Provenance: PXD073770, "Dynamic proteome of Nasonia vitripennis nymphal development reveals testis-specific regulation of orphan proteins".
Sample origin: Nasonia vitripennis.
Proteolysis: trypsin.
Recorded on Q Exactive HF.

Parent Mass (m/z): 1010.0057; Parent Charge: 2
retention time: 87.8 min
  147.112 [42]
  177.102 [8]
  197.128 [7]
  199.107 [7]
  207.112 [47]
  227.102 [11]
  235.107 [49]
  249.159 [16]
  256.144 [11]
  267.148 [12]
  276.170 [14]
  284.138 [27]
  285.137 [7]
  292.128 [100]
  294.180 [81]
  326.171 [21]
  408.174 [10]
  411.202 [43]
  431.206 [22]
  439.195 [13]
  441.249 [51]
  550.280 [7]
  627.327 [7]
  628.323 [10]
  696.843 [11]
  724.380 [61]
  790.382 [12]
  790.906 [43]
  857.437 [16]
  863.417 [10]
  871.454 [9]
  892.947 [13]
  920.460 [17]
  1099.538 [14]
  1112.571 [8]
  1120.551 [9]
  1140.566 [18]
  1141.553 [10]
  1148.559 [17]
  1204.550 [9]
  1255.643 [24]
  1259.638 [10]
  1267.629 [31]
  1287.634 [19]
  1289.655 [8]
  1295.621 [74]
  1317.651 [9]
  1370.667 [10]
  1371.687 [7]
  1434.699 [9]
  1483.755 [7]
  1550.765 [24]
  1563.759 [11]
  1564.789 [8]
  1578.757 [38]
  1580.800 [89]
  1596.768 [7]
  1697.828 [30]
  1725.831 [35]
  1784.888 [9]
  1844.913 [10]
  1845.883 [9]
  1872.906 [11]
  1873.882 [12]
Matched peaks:
- 147.112: y1
- 207.112: a2
- 235.107: b2
- 256.144: PW-CO internal
- 276.170: y2-H2O
- 284.138: PW internal
- 292.128: b3
- 294.180: y2
- 326.171: PLD internal
- 411.202: a4
- 431.206: FPW internal
- 439.195: b4
- 441.249: y3
- 550.280: y8^2+
- 627.327: y4
- 628.323: y9^2+
- 696.843: b12^2+
- 724.380: y5
- 790.906: y12^2+
- 863.417: b14^2+
- 871.454: y6
- 892.947: y14^2+
- 920.460: b8
- 1099.538: y8
- 1120.551: a10
- 1148.559: b10
- 1255.643: y9
- 1267.629: a11
- 1295.621: b11
- 1370.667: y10
- 1483.755: y11
- 1550.765: a13
- 1563.759: y12-NH3
- 1578.757: b13
- 1580.800: y12
- 1697.828: a14
- 1725.831: b14
- 1784.888: y14
- 1872.906: b15
Match: SFGFPLDRPMFPWFFK
Certainty: 99%
PTMs: none
Calculated monoisotopic mass: 2017.9913 Da
Mass error: +2.7 ppm
Matched intensity: 82%
Backbone bonds with an ion: 13 of 15
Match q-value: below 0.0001
Precursor neutral mass: 2017.997 Da